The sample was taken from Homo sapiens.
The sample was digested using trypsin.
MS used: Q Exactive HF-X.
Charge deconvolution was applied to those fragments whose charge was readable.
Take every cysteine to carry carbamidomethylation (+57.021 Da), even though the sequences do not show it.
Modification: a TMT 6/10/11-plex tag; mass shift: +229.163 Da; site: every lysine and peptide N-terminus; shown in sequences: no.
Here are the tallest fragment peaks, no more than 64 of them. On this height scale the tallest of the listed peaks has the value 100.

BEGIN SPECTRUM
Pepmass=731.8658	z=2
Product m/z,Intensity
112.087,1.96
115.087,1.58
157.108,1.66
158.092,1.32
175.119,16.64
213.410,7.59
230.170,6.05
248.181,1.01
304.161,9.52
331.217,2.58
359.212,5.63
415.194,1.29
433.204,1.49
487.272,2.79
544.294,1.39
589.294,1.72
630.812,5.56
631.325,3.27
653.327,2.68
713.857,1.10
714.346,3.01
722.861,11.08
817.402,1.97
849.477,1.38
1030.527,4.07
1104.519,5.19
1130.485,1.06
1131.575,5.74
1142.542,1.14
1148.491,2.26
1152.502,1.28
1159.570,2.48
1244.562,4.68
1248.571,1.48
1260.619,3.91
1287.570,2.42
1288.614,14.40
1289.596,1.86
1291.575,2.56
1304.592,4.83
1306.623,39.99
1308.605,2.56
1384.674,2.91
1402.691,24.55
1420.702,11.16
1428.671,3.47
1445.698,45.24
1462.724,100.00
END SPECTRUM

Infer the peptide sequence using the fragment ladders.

Since the precursor at m/z 731.8658 has charge 2+, its neutral mass is 1461.717 Da.

We read the y series from the C-terminus, starting from water plus a proton (19.018):
y1 175.119: +156.101 = R
y2 304.161: +129.042 = E
y3 433.204: +129.043 = E
y? 1104.519: +671.315 = residues not identified by this step
Taking the last y ion from MH+ leaves 358.21 = E with the terminal +229.16

Series: b; read from: N-terminus; start: a proton (1.007):
b1 359.212: +358.205 = E with the terminal +229.16
b2 487.272: +128.060 = Q
b3 544.294: +57.022 = G
b4 631.325: +87.031 = S
b5 817.402: +186.077 = W
b7 1030.527: +213.125 = a gap that could be G + R, or N + V
b8 1159.570: +129.043 = E
b9 1288.614: +129.044 = E
Step from the last b ion to MH+ less water: 156.10 = R

Reading, N- to C-terminus: EQGSW[213.125]EER (unresolved stretches are given as masses).

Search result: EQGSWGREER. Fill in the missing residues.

The gap of 213.125 is GR, calculated 213.123.
The peptide's calculated mass is 1461.716 Da.

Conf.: 99%
Peak assignments: immonium R-NH3 112.09; y1-H2O 157.11; y1-NH3 158.09; y1 175.12; intact tag 230.17; y2 304.16; a1 331.22; b1 359.21; y3-H2O 415.19; y3 433.20; b2 487.27; b3 544.29; b4 631.33; precursor-H2O²⁺ 722.86; b5 817.40; b7 1030.53; y9 1104.52; a8 1131.58; b8-NH3 1142.54; b8 1159.57; a9 1260.62; b9 1288.61; precursor 1462.72